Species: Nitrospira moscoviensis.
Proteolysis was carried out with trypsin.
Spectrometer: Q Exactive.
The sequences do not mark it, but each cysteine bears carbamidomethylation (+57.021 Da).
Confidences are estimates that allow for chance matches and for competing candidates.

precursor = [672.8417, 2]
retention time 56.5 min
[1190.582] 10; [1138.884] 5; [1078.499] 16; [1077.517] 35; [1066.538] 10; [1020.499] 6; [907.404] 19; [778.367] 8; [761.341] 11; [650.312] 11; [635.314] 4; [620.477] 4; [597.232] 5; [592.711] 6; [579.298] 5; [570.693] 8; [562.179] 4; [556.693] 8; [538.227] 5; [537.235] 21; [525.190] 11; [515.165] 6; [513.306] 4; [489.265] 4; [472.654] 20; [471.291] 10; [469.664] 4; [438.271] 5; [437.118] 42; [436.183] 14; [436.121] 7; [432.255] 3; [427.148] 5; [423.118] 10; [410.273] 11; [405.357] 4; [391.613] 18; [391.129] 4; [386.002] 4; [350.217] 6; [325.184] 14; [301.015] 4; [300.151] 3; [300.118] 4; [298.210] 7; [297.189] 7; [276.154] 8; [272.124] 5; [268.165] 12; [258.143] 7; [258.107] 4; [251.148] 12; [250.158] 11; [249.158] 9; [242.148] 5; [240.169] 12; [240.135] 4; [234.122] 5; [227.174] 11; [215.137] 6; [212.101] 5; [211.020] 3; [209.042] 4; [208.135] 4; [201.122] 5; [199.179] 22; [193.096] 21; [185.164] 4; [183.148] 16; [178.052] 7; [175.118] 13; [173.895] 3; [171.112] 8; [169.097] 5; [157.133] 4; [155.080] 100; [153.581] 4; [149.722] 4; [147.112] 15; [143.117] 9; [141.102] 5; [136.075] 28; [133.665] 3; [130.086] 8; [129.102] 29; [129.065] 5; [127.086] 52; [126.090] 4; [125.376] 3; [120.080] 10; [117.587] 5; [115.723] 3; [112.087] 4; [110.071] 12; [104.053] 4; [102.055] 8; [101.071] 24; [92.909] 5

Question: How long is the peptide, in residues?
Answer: 12 residues.

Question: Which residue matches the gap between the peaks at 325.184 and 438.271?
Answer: The match is leucine or isoleucine (L/I): gap 113.087, residue mass 113.084.

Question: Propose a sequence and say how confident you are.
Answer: GPIGLEQLTCEK [confident, 99%]

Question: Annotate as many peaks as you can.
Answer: 101.07: Imm-Q | 102.06: Imm-E | 127.09: a2 | 129.10: y1-H2O | 130.09: y1-NH3 | 147.11: y1 | 155.08: b2 | 240.17: a3 | 250.16: b3-H2O | 258.14: y2-H2O | 268.17: b3 | 276.15: y2 | 297.19: a4 | 300.15: int(GLE) | 325.18: b4 | 410.27: a5 | 436.18: y3 | 438.27: b5 | 537.24: y4 | 635.31: y11-H2O²⁺ | 650.31: y5 | 761.34: y6-NH3 | 778.37: y6 | 907.40: y7 | 1020.50: y8 | 1077.52: y9 | 1190.58: y10

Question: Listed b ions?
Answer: b2, b3, b4 and b5.

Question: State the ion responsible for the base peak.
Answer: The identity of the m/z 155.080 peak is b2: the first 2 residues (GP), charge 1+.